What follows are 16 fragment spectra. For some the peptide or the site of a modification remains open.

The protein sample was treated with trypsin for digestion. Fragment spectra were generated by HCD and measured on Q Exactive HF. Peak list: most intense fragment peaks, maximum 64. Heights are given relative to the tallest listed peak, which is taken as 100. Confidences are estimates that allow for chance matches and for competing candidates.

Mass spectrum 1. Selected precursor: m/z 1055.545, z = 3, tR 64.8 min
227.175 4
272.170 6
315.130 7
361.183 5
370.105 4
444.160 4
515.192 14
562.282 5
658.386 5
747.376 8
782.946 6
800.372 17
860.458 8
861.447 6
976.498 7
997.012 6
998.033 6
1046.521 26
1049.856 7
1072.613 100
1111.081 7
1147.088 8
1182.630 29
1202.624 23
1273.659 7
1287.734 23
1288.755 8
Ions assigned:
y(6): 658.386
y(10): 1072.613
y(12) +SK: 1287.734
y(19)^2+: 997.012
y(21)^2+ +LD: 1111.081
b(3) +NAE: 315.130
b(7): 800.372
internal-LL: 227.175
Potential peptides:
* NAEEDKIAALDAGADDYLSKPFGIGELLAR as its M+2 isotope, probability 60%
* other, probability 40%
Neutral mass: 3163.613 Da (M+2 peak)

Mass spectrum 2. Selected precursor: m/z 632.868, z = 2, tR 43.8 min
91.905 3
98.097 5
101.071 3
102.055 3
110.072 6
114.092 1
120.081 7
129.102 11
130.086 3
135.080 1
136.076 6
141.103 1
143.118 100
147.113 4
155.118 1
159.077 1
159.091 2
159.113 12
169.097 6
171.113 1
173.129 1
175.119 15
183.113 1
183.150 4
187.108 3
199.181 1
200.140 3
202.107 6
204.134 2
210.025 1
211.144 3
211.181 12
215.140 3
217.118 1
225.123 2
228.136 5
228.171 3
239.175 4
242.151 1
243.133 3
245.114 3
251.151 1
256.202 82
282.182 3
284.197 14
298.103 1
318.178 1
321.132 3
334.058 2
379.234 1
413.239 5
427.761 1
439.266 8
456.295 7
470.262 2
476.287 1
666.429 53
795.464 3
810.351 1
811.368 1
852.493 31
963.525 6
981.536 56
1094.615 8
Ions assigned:
y(1) +R: 175.119
y(4) +PAL: 456.295
y(6) +PL: 666.429
y(7) +E: 795.464
y(8) +G: 852.493
y(9) +E: 981.536
y(10) +I: 1094.615
b(1) +[Carbamidomethyl]-L: 171.113
b(2) +I: 284.197
b(3) +E: 413.239
b(4) +G: 470.262
y(4)-NH3: 439.266
y(9)-H2O: 963.525
a(1): 143.118
a(2): 256.202
internal-PA-CO: 141.103
internal-PA: 169.097
internal-PL-CO: 183.150
internal-PL: 211.144
internal-IE-CO: 215.140
internal-IE-H2O: 225.123
internal-IE: 243.133
internal-LPA: 282.182
internal-PLPA: 379.234
Imm-E: 102.055
Potential peptides:
* [Carbamidomethyl]-LIEGEPLPALR, probability 85%
* other, probability 15%
Matched intensity: 77%
Neutral mass: 1263.721 Da

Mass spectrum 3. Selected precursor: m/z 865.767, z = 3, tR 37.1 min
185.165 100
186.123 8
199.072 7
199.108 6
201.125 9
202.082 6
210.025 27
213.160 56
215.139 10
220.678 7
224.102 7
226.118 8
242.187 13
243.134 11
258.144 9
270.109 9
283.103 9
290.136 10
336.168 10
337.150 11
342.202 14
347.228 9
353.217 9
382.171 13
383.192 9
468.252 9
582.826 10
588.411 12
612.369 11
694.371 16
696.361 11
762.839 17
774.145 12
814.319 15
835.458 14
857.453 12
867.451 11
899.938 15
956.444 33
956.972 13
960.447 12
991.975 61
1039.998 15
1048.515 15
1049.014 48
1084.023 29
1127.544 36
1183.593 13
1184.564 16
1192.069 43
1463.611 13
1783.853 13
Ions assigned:
y(3) +VTK: 347.228
y(5) +LK: 588.411
y(17)^2+: 956.444
y(18)^2+ +A: 991.975
y(19)^2+ +I: 1048.515
y(20)^2+ +A: 1084.023
y(21)^2+ +S: 1127.544
y(22)^2+ +E: 1192.069
b(2) +VL: 213.160
b(3) +E: 342.202
y(19)-NH3^2+: 1039.998
a(2): 185.165
internal-VT: 201.125
internal-LE-CO: 215.139
internal-LK: 242.187
internal-LE: 243.134
Potential peptides:
* VLESAIANAEH[Carbamidomethyl]NDGADIDDLKVTK, probability 10%
* VLESAIANAEHNDGADID[Carbamidomethyl]DLKVTK, probability 5%
* VLESAIANAEHNDGADIDD[Carbamidomethyl]LKVTK, probability 5%
* VLESAIANAEHNDGAD[Carbamidomethyl]IDDLKVTK, probability 5%
* other, probability 75%
The site of the modification is ambiguous.
Neutral mass: 2594.279 Da

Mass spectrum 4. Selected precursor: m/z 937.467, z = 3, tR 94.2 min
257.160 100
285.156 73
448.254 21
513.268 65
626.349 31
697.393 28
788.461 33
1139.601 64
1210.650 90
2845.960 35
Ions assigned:
y(4): 448.254
y(8): 788.461
y(11) +STY: 1139.601
y(12) +A: 1210.650
b(2) +[Carbamidomethyl]-NI: 285.156
b(4) +VE: 513.268
b(5) +L: 626.349
b(6) +A: 697.393
a(2): 257.160
Potential peptides:
* [Carbamidomethyl]-NIVELAIEAGC[Carbamidomethyl]NC[Carbamidomethyl]VASTYGVLASVSR, probability 40%
* other, probability 60%
Neutral mass: 2809.379 Da

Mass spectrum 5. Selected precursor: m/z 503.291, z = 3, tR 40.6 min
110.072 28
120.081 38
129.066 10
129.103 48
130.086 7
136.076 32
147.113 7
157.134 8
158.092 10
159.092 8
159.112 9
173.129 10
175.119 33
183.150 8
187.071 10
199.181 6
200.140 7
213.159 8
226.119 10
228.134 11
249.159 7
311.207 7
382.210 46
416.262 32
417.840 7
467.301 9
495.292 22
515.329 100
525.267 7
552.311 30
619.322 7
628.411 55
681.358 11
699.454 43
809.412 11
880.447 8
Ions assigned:
y(1) +R: 175.119
y(3) +QI: 416.262
y(4) +V: 515.329
y(5) +I: 628.411
y(6) +A: 699.454
b(4): 382.210
b(5) +I: 495.292
b(6) +G: 552.311
b(7) +E: 681.358
b(8) +Q: 809.412
b(9) +A: 880.447
y(1)-NH3: 158.092
a(1): 129.103
internal-AG: 129.066
internal-GE: 187.071
internal-VQ-CO: 200.140
internal-IV: 213.159
internal-PAG: 226.119
internal-VQ: 228.134
internal-PAGIGE: 525.267
Potential peptides:
* [Carbamidomethyl]-VPAGIGEQAIVQIR, probability 75%
* other, probability 25%
Neutral mass: 1506.851 Da

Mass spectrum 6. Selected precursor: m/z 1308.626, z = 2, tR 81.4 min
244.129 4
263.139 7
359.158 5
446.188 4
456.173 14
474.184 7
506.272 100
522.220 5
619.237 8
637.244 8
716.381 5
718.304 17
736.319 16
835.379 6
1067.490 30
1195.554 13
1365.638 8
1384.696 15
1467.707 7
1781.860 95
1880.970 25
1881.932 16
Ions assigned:
y(4): 506.272
y(8): 1067.490
y(10) +GA: 1195.554
y(12) +GL: 1365.638
y(16): 1781.860
b(5): 474.184
b(6) +Y: 637.244
b(7) +V: 736.319
b(8) +V: 835.379
b(5)-H2O: 456.173
b(6)-H2O: 619.237
b(7)-H2O: 718.304
a(5): 446.188
internal-VY: 263.139
internal-SN[Deamidated]GV: 359.158
Potential peptides:
* DSN[Deamidated]GVYVVPAFTGLGAPYWDPYAR, probability 85%
* other, probability 15%
Matched intensity: 81%
Neutral mass: 2615.237 Da

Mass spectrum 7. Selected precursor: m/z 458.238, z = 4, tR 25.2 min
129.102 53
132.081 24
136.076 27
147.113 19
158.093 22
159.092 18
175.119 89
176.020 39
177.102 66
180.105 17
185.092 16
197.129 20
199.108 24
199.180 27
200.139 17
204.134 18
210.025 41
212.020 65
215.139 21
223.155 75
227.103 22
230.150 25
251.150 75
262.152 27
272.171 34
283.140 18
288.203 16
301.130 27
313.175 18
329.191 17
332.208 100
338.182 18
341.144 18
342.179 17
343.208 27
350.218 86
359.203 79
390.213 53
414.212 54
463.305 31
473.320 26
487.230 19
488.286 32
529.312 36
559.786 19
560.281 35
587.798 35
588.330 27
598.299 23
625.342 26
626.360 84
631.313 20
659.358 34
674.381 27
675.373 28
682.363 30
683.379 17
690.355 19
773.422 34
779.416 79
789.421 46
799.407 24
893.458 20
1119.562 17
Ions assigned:
y(1) +R: 175.119
y(4) +EIA: 488.286
y(5) +H: 625.342
y(5)^2+: 313.175
y(6) +G: 682.363
y(7) +P: 779.416
y(7)^2+: 390.213
y(8) +N: 893.458
y(10) +PQ[Deamidated]: 1119.562
y(10)^2+: 560.281
b(3) +LYH: 414.212
b(5) +PS: 598.299
y(1)-NH3: 158.093
internal-PQ[Deamidated]N: 341.144
Imm-Y: 136.076
Potential peptides:
* LYHPSLPQ[Deamidated]NPGHEIAR, probability 65%
* LYHPSLPQN[Deamidated]PGHEIAR, probability 20%
Neutral mass: 1828.923 Da

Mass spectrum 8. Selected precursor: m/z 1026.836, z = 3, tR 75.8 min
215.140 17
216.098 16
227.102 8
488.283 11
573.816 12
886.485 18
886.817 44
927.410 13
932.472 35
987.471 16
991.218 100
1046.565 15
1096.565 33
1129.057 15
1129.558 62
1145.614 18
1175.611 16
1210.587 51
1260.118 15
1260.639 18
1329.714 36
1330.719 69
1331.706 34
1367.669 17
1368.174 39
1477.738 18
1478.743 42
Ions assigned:
y(4): 488.283
y(8): 932.472
y(13): 1477.738
y(20)^2+: 1129.057
y(21)^2+ +Y: 1210.587
y(22)^2+ +V: 1260.118
y(24)^2+ +SQ: 1367.669
b(2) +NT: 216.098
y(20)^2+ iso1: 1129.558
y(24)^2+ iso1: 1368.174
y(13) iso1: 1478.743
Potential peptides:
* NTQSQVYSVDNLNHFADVLSEIDELAR as its M+1 isotope, probability 90%
Matched intensity: 41%
Neutral mass: 3077.486 Da (M+1 peak)

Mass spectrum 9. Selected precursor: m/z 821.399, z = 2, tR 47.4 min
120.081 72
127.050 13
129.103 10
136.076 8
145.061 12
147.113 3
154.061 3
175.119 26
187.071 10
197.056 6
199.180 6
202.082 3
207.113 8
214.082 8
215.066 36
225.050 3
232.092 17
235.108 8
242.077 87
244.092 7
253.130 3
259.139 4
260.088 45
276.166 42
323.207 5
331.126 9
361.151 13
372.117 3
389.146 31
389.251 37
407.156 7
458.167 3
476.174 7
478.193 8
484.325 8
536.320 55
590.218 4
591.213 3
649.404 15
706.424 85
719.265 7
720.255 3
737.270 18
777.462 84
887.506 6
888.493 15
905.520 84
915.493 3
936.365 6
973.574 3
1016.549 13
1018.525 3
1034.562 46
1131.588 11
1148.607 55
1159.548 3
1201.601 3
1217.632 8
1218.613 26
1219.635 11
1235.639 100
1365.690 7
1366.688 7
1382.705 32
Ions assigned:
y(1) +R: 175.119
y(2) +T: 276.166
y(3) +I: 389.251
y(4) +F: 536.320
y(5) +L: 649.404
y(6) +G: 706.424
y(7) +A: 777.462
y(8) +Q: 905.520
y(9) +E: 1034.562
y(10) +N: 1148.607
y(11) +S: 1235.639
y(12) +F: 1382.705
b(2) +[Carbamidomethyl]-DS: 260.088
b(3) +F: 407.156
b(6) +SNE: 737.270
b(8) +QA: 936.365
y(2)-NH3: 259.139
y(8)-H2O: 887.506
y(8)-NH3: 888.493
y(9)-H2O: 1016.549
y(10)-NH3: 1131.588
y(11)-H2O: 1217.632
y(11)-NH3: 1218.613
y(12)-NH3: 1365.690
b(2)-H2O: 242.077
b(3)-H2O: 389.146
b(4)-H2O: 476.174
b(5)-H2O: 590.218
b(6)-H2O: 719.265
a(1): 145.061
a(2): 232.092
internal-SN: 202.082
internal-SF-CO: 207.113
internal-SF: 235.108
internal-NE: 244.092
internal-SNE: 331.126
internal-FSNE: 478.193
Imm-F: 120.081
y(12)-NH3 iso1: 1366.688
Potential peptides:
* [Carbamidomethyl]-DSFSNEQAGLFITR, probability 65%
* D[Carbamidomethyl]SFSNEQAGLFITR, probability 5%
* other, probability 30%
The site of the modification is ambiguous.
Neutral mass: 1640.783 Da

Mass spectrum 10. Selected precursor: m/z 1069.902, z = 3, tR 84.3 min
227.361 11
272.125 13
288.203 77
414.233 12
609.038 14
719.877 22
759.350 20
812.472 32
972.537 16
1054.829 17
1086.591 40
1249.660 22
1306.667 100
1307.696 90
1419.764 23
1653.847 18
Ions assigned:
y(2) +LR: 288.203
y(9): 972.537
y(10) +N: 1086.591
y(11) +Y: 1249.660
y(12) +G: 1306.667
y(13) +L: 1419.764
y(15) +YA: 1653.847
b(7): 759.350
Potential peptides:
* LNDVDTTPVIVEGVVYALGYNGNLTALDLR as its M+3 isotope, probability 90%
Matched intensity: 60%
Neutral mass: 3206.684 Da (M+3 peak)

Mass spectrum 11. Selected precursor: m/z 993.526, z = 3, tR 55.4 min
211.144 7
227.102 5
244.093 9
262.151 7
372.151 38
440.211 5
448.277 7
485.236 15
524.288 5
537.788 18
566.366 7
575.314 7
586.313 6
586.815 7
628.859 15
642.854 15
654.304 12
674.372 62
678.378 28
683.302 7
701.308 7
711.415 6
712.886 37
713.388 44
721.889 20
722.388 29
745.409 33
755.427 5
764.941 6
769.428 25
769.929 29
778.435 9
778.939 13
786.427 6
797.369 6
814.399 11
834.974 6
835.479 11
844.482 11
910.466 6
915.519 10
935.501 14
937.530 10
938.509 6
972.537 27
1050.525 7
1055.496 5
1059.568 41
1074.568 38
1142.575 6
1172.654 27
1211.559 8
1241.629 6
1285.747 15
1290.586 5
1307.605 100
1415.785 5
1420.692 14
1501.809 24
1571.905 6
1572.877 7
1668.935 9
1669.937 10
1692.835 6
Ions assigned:
y(2) +SR: 262.151
y(5) +AIE: 575.314
y(6) +F: 722.388
y(8) +NV: 935.501
y(9) +D: 1050.525
y(11) +PC[Carbamidomethyl]: 1307.605
y(11)^2+: 654.304
y(12) +L: 1420.692
b(7): 711.415
b(10) +PEH: 1074.568
b(10)^2+: 537.788
b(11)^2+ +P: 586.313
b(12)^2+ +L: 642.854
b(13)^2+ +A: 678.378
b(14)^2+ +S: 721.889
b(15)^2+ +L: 778.435
b(16) +L: 1668.935
b(16)^2+: 834.974
y(11)-NH3: 1290.586
b(14)-H2O^2+: 712.886
b(14)-NH3^2+: 713.388
b(15)-H2O^2+: 769.428
b(15)-NH3^2+: 769.929
internal-PL: 211.144
internal-PE: 227.102
b(11)^2+ iso1: 586.815
b(15)^2+ iso1: 778.939
b(16)^2+ iso1: 835.479
b(16) iso1: 1669.937
Potential peptides:
* VGVEAVRPEHPLASLLPC[Carbamidomethyl]DNVFAIESR as its M+3 isotope, probability 99%
Matched intensity: 53%
Neutral mass: 2977.556 Da (M+3 peak)

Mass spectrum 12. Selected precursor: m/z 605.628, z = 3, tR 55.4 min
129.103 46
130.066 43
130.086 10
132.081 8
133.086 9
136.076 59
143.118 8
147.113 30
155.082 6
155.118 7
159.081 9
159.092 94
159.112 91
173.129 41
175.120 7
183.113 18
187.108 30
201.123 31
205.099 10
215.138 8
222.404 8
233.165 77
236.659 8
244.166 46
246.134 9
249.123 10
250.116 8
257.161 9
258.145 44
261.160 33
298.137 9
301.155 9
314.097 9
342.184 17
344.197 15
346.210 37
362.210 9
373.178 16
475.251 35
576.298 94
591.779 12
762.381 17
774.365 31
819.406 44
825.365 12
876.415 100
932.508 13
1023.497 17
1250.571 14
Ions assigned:
y(1) +K: 147.113
y(3) +AQ: 346.210
y(4) +Q[Deamidated]: 475.251
y(6) +WT: 762.381
y(7) +G: 819.406
y(8) +G: 876.415
y(9) +F: 1023.497
b(2) +LF: 261.160
b(3) +T: 362.210
b(5) +VD: 576.298
y(1)-H2O: 129.103
y(1)-NH3: 130.086
y(2)-H2O: 257.161
y(2)-NH3: 258.145
y(6)-NH3^2+: 373.178
b(3)-H2O: 344.197
b(7)-H2O: 774.365
a(2): 233.165
internal-TV-CO: 173.129
internal-TV-H2O: 183.113
internal-TV: 201.123
internal-FG: 205.099
internal-FT: 249.123
Imm-W: 159.092
Potential peptides:
* LFTVDDTFGGWTQ[Deamidated]AQK, probability 98%
Matched intensity: 65%
Neutral mass: 1813.862 Da

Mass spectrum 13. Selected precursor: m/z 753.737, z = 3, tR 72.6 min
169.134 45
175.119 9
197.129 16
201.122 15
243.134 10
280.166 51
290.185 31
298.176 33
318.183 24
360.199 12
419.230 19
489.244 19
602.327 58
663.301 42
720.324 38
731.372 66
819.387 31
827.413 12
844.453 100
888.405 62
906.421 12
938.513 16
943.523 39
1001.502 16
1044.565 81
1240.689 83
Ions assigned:
y(1) +R: 175.119
y(3) +AN: 360.199
y(4) +E: 489.244
y(5) +I: 602.327
y(6) +E: 731.372
y(7) +I: 844.453
y(8) +V: 943.523
y(9) +T: 1044.565
y(11) +PV: 1240.689
b(2) +[Carbamidomethyl]-IF: 318.183
b(3) +T: 419.230
b(5) +ED: 663.301
b(6) +G: 720.324
b(7) +V: 819.387
b(8) +S: 906.421
b(8)-H2O: 888.405
b(9)-H2O: 1001.502
a(2): 290.185
internal-PV-CO: 169.134
internal-PV: 197.129
internal-SI: 201.122
internal-IE: 243.134
internal-SIP-H2O: 280.166
internal-SIP: 298.176
Potential peptides:
* [Carbamidomethyl]-IFTEDGVSIPVTVIEIEANR, probability 75%
* other, probability 25%
Neutral mass: 2258.189 Da

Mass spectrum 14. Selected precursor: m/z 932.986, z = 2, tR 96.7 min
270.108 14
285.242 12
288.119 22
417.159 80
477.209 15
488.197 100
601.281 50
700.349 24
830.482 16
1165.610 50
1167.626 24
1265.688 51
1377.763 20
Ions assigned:
y(7): 830.482
y(10) +YTA: 1165.610
y(12) +IV: 1377.763
b(3) +[Formyl]-STA: 288.119
b(4) +E: 417.159
b(5) +A: 488.197
b(6) +I: 601.281
b(7) +V: 700.349
b(3)-H2O: 270.108
Potential peptides:
* [Formyl]-STAEAIVYTALETLAQR, probability 40%
* other, probability 60%
Neutral mass: 1863.957 Da

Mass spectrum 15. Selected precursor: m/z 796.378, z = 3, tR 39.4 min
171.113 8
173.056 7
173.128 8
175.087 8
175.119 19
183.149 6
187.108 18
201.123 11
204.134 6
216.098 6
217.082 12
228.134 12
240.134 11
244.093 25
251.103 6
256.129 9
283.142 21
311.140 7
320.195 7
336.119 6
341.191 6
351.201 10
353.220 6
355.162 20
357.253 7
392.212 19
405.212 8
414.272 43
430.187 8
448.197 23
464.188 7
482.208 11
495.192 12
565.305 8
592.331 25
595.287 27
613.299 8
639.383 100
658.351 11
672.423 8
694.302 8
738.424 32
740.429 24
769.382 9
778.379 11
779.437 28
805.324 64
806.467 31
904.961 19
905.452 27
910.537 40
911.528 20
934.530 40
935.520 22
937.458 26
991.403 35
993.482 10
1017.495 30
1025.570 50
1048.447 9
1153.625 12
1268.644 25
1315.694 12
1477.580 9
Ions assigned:
y(3) +PIK: 357.253
y(4) +G: 414.272
y(6) +PQ: 639.383
y(6)^2+: 320.195
y(7) +T: 740.429
y(9) +IG: 910.537
y(10) +D: 1025.570
y(12) +GA: 1153.625
y(13) +D: 1268.644
b(2) +YF: 311.140
b(3) +H: 448.197
b(7): 805.324
b(8) +W: 991.403
b(13): 1477.580
y(8)-H2O: 779.437
b(3)-H2O: 430.187
a(2): 283.142
internal-IG: 171.113
internal-N[Deamidated]G: 173.056
internal-QD-CO: 216.098
internal-QD: 244.093
internal-GTP: 256.129
Potential peptides:
* YFHN[Deamidated]GGQWQDGADIGTPQGPIK, probability 90%
* YFHNGGQ[Deamidated]WQDGADIGTPQGPIK, probability 5%
The site of the modification is ambiguous.
Matched intensity: 48%
Neutral mass: 2386.112 Da

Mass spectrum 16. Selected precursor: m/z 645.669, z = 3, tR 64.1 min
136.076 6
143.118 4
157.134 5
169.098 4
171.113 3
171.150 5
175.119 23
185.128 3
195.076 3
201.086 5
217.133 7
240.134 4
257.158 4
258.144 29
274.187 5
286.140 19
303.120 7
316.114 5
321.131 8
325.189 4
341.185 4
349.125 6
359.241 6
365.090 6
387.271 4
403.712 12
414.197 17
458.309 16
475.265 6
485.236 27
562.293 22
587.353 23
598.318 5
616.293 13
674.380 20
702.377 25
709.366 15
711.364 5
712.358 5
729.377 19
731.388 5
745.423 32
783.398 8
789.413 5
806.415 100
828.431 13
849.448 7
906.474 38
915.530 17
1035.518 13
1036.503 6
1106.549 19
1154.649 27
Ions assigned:
y(1) +R: 175.119
y(2) +V: 274.187
y(3) +I: 387.271
y(4) +A: 458.309
y(5) +E: 587.353
y(6) +D: 702.377
y(7) +F: 849.448
y(8) +G: 906.474
y(9) +E: 1035.518
y(10) +A: 1106.549
b(6): 616.293
b(7) +L: 729.377
y(2)-NH3: 257.158
b(7)-H2O: 711.364
b(7)-NH3: 712.358
internal-SVA-H2O: 240.134
internal-SVA: 258.144
internal-VAD: 286.140
internal-DEA: 316.114
Potential peptides:
* DKSVADLVAEGFDEAIVR as its M+1 isotope, probability 99%
Matched intensity: 40%
Neutral mass: 1933.985 Da (M+1 peak)